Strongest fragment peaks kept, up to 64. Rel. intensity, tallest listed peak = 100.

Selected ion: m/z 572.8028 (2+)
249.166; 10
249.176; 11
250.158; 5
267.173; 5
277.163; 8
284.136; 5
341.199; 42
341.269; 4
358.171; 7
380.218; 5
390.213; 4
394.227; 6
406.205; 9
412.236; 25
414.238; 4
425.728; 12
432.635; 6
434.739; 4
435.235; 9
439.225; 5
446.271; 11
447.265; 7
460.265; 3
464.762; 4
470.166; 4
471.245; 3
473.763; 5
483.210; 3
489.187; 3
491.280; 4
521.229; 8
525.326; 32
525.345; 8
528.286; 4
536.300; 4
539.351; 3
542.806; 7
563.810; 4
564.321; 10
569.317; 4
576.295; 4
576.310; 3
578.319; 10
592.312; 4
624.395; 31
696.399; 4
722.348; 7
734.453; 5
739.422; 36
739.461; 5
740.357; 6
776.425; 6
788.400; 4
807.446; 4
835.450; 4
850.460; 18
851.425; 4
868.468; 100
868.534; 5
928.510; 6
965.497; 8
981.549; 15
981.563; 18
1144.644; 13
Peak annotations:
341.199  y2
412.236  y3
525.326  y4
624.395  y5
739.422  y6
868.468  y7
434.739  y7++
981.549  y8
491.280  y8++
277.163  b2
406.205  b3
521.229  b4
394.227  y3-H2O
850.460  y7-H2O
425.728  y7-H2O++
249.166  a2
563.810  precursor-H2O++
Best hit: YLEDVIAH[+57.0215]K (65%); YLEDVIAHK[+57.0215] (10%)
Positional isomers that this scan does not fully resolve.
Observed mass: 1143.591 Da

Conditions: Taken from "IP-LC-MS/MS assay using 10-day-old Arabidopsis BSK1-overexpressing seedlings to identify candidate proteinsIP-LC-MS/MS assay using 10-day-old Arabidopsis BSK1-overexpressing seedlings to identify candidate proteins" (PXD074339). This one is from Arabidopsis thaliana. The sample: material: seedlings; time: 10 days; extract: anti-GFP immunoprecipitation. Enzyme used for proteolysis: trypsin. Fragment spectra were generated by CID and measured on timsTOF Pro.